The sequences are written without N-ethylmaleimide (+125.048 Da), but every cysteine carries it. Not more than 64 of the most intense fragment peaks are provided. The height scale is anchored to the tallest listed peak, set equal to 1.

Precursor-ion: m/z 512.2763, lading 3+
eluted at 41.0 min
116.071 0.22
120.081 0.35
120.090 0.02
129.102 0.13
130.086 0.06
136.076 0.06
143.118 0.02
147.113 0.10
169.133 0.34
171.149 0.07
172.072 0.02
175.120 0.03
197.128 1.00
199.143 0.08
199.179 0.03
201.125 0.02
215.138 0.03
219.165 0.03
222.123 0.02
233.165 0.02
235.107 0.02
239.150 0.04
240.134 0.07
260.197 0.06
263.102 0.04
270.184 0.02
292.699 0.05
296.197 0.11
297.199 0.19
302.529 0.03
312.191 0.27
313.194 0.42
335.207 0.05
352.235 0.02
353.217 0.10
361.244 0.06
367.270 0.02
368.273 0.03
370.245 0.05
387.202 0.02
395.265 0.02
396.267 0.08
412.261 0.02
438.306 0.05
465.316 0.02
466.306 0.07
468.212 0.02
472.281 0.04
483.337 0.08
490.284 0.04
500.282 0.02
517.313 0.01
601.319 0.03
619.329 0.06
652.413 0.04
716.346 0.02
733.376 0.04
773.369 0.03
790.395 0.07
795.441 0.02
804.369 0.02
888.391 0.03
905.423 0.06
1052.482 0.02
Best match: QKLIFDGNEETLK
Match probability: 0.99
Modified residues: none; Elemental formula: C68H111N17O23; Error: +2.1 ppm; Explained intensity: 31%; Bonds covered: 10 of 12; Protein match: Carnitine O-palmitoyltransferase 2, mitochondrial (Cpt2, P18886); Protein positions: 304-316; Order taken from the database: Q1-L3
Annotation: 147.113 (y1) | 260.197 (y2) | 361.244 (y3) | 490.284 (y4) | 619.329 (y5) | 733.376 (y6) | 790.395 (y7) | 905.423 (y8) | 1052.482 (y9) | 370.245 (b3) | 129.102 (y1-H2O) | 130.086 (y1-NH3) | 472.281 (y4-H2O) | 601.319 (y5-H2O) | 716.346 (y6-NH3) | 773.369 (y7-NH3) | 888.391 (y8-NH3) | 239.150 (b2-H2O) | 240.134 (b2-NH3) | 120.081 (b2-H2O^2) | 352.235 (b3-H2O) | 353.217 (b3-NH3) | 465.316 (b4-H2O) | 466.306 (b4-NH3) | 233.165 (b4-H2O^2)

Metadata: The specimen is from Rattus norvegicus. The sample: material: cardiac mitochondria; treatment: ex vivo ischemia-reperfusion; medium: hyperglycemic Krebs-Henseleit buffer. The protein sample was treated with trypsin for digestion. For these measurements the instrument was Q Exactive HF.